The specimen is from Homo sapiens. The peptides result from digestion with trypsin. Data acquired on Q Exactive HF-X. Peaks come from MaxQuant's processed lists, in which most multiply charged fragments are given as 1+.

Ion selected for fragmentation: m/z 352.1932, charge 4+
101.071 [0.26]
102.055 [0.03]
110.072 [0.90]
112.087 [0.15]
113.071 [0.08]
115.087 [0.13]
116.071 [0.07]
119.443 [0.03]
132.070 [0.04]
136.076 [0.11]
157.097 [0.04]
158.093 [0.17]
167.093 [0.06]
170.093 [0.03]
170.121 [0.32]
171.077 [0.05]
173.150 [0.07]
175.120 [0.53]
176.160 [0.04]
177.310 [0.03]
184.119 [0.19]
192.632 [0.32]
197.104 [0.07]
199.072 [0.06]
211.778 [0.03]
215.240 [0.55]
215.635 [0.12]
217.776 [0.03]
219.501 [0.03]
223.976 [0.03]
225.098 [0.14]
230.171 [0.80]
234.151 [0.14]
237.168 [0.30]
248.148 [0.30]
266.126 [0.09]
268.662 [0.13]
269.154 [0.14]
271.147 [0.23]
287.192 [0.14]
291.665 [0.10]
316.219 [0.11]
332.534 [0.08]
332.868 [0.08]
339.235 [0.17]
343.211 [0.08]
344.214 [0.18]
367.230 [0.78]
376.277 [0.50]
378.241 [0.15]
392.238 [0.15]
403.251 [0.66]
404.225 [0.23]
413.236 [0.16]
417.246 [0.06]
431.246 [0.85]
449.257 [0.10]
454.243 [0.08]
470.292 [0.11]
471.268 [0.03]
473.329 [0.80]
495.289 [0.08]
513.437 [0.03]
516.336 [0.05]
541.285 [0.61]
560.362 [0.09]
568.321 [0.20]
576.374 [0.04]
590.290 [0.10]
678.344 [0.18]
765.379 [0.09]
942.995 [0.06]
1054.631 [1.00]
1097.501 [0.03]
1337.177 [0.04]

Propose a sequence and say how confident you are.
{"(tmt)-GGSLPSHHQTR": "99%"}

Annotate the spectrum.
imm H = 110.07, b3 = 431.25, intact tag = 230.17, a3 = 403.25, y4 = 541.29, y1 = 175.12, imm Q = 101.07, y4++ = 271.15, y3 = 404.23, b2 = 344.21, y5 = 678.34, y1-NH3 = 158.09, b3-H2O = 413.24, imm R-NH3 = 112.09, b1 = 287.19, a2 = 316.22, y6 = 765.38

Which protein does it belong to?
Basement membrane-specific heparan sulfate proteoglycan core protein (HSPG2, P98160), residues 2764 to 2774.